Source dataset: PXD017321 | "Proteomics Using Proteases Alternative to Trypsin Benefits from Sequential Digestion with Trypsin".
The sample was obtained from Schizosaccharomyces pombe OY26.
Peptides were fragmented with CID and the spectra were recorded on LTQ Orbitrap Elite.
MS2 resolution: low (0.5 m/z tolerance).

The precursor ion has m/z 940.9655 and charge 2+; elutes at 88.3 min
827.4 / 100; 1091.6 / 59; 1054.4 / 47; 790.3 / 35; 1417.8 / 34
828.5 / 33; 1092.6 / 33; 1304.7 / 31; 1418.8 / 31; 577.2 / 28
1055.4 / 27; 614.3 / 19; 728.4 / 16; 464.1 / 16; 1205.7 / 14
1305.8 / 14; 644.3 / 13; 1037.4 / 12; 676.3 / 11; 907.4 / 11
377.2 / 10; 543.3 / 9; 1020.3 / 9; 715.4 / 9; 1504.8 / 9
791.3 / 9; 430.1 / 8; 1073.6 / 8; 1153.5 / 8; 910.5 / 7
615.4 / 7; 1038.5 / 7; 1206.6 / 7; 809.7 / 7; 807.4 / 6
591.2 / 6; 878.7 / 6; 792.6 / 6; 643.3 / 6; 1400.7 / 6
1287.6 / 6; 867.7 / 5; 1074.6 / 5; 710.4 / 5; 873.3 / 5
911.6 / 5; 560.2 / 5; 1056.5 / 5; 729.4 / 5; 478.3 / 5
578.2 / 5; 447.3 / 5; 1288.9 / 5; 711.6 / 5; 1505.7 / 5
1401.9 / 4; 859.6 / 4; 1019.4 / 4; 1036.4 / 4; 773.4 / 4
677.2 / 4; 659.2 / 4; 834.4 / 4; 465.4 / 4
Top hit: NVASDKLVTYNVLSNDE
Conf.: confident
Molecular formula: C80H129N21O31; Calculated mass: 1879.9163 Da; Precursor error: +0.1 ppm; Matched intensity: 78%; Bonds covered: 8 of 16
Fragment matches: y3 377.2; y4 464.1; y5-NH3 560.2; y5 577.2; y5 13C 578.2; y6-NH3 659.2; y6 676.3; y6 13C 677.2; b7-H2O 710.4; b7 728.4; b7 13C 729.4; y7-NH3 773.4; y7 790.3; y7 13C 791.3; b8 827.4; b8 13C 828.5; y15²⁺ 834.4; b9-H2O 910.5; y9-H2O 1036.4; y9-NH3 1037.4; y9-NH3 13C 1038.5; y9 1054.4; y9 13C 1055.4; b10-H2O 1073.6; b10 1091.6; b10 13C 1092.6; y10 1153.5; b11 1205.7; b11 13C 1206.6; b12-NH3 1287.6; b12 1304.7; b12 13C 1305.8; b13-NH3 1400.7; b13 1417.8; b13 13C 1418.8; b14 1504.8; b14 13C 1505.7